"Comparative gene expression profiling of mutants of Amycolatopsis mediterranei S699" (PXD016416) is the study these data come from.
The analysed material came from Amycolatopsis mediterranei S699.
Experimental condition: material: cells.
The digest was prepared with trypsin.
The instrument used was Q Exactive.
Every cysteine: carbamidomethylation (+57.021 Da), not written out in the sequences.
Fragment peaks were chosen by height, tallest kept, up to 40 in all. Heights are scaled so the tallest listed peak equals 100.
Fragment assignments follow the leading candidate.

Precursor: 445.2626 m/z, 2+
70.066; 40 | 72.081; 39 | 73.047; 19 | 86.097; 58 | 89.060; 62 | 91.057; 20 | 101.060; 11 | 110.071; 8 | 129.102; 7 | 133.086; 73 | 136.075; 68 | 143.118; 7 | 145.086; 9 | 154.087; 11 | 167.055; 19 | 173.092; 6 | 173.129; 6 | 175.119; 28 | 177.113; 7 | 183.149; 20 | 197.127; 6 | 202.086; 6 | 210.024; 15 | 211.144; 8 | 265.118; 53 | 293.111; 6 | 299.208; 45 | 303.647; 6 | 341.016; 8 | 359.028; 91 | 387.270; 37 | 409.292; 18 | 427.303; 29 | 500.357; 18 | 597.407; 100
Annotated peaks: 175.119 y1 +R; 387.270 y3 +IV; 500.357 y4 +I; 597.407 y5 +P; 299.208 y5^2+; 293.111 b2 +YE; 265.118 a2; 183.149 internal-PI-CO; 211.144 internal-PI; 70.066 immonium P; 72.081 immonium V; 86.097 immonium L/I; 136.075 immonium Y
Plausible peptides:
1) YEPIIVR [0.95]
Formula: C42H68N10O11; Error: +4.2 ppm; Explained intensity: 54%; Backbone bonds with an ion: 4 of 6; Organism: Amycolatopsis mediterranei; Observed mass: 888.511 Da; Stretches of unproven order: Y1-E2, I5-V6